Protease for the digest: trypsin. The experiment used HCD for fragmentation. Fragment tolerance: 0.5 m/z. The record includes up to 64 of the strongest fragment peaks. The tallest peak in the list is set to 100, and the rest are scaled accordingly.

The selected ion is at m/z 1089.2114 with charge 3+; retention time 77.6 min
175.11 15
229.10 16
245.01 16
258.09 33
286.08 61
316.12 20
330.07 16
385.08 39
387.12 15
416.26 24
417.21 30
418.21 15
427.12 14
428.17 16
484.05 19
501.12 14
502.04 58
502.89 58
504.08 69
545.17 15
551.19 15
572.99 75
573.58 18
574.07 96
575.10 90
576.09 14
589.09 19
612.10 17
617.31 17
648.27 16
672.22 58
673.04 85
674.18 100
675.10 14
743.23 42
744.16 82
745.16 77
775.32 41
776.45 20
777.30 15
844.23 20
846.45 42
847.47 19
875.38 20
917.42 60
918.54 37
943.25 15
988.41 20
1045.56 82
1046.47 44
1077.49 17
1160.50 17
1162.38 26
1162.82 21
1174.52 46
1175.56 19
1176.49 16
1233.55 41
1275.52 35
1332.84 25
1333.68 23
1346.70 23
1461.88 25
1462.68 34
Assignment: unknown